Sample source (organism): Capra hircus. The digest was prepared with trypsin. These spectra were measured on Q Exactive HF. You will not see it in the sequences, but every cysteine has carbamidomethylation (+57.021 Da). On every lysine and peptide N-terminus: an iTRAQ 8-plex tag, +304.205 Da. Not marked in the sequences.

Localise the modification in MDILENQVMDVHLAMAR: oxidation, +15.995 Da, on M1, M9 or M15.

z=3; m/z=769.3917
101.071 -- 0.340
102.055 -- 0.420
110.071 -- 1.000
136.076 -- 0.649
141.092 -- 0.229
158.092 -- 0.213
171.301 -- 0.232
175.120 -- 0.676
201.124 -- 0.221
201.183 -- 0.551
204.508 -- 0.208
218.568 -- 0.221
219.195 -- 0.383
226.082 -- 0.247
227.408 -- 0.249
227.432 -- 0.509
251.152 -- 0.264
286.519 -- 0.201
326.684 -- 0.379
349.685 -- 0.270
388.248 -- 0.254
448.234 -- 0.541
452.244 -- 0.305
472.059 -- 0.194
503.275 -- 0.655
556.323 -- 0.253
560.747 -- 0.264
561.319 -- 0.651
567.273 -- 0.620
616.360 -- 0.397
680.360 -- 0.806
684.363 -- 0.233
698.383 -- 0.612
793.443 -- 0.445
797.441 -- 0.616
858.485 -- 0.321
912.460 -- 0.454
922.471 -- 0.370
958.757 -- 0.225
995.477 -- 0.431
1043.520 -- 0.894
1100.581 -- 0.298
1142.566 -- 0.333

The position is M1, as in M[Oxidation]DILENQVMDVHLAMAR. b2 at 567.273, b3 at 680.360 and y9 at 1043.520 can be matched with the modification on M1, but not with it on M9. A fit to y5 at 561.319, b3 at 680.360 and y9 at 1043.520 is obtained with M1 and not with M15.

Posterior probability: 0.99
Identified fragments: 101.071 (immonium Q), 102.055 (immonium E), 110.071 (immonium H), 158.092 (y1-NH3), 175.120 (y1), 251.152 (HL internal), 349.685 (y6(2+)), 448.234 (y4), 452.244 (b1), 503.275 (b2-CH4SO), 561.319 (y5), 567.273 (b2), 616.360 (b3-CH4SO), 680.360 (b3), 698.383 (y6), 793.443 (b4), 797.441 (y7), 858.485 (b5-CH4SO), 912.460 (y8), 922.471 (b5), 1043.520 (y9), 1100.581 (b7-CH4SO), 1142.566 (y10)